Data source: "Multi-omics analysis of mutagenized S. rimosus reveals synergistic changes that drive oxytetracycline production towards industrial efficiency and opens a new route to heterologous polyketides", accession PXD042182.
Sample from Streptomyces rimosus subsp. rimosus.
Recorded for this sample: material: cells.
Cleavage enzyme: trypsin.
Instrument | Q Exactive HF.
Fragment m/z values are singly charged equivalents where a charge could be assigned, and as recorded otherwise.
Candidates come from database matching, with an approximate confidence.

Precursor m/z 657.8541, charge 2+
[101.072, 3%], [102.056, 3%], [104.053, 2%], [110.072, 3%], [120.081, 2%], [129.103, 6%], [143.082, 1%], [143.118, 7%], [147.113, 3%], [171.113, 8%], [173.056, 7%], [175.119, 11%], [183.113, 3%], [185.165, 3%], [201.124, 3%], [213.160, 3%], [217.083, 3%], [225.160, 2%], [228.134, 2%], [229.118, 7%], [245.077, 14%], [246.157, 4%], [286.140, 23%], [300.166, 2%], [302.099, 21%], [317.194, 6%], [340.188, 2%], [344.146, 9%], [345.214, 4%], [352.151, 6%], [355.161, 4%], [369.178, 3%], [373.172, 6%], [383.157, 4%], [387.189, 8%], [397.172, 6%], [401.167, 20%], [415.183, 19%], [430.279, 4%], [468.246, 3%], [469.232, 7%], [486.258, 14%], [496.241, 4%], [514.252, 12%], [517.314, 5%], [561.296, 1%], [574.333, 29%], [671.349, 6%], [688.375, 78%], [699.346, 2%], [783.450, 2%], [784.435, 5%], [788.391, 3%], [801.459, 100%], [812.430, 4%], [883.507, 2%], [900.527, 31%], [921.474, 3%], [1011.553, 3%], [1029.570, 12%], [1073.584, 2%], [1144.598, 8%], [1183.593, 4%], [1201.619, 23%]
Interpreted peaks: 175.119 y1 +R | 246.157 y2 +A | 317.194 y3 +A | 430.279 y4 +I | 517.314 y5 +S | 574.333 y6 +G | 688.375 y7 +N | 801.459 y8 +I | 900.527 y9 +V | 1029.570 y10 +E | 1144.598 y11 +D | 1201.619 y12 +G | 171.113 b2 +IG | 286.140 b3 +D | 415.183 b4 +E | 514.252 b5 +V | 300.166 y3-NH3 | 671.349 y7-NH3 | 783.450 y8-H2O | 784.435 y8-NH3 | 883.507 y9-NH3 | 1011.553 y10-H2O | 397.172 b4-H2O | 496.241 b5-H2O | 143.118 a2 | 387.189 a4 | 486.258 a5 | 143.082 int(AA) | 173.056 int(GD) | 183.113 int(SI-H2O) | 185.165 int(VI-CO) | 201.124 int(SI) | 213.160 int(VI) | 217.083 int(DE-CO) | 228.134 int(IN) | 229.118 int(EV) | 245.077 int(DE) | 302.099 int(GDE) | 344.146 int(DEV) | 401.167 int(GDEV) | 102.056 immonium E
Likeliest peptide: IGDEVINGSIAAR
Match confidence: 99%
Mods: none
Chemical formula: C55H95N17O20
Calculated mass: 1313.6939 Da
Share of listed intensity explained: 87%
Bond coverage: 12 of 12
From protein: ATP synthase subunit delta (atpH, A0ABY3YYH3)
Residues: 249-261
Neutral mass: 1313.694 Da
Residues whose order the peaks leave open: none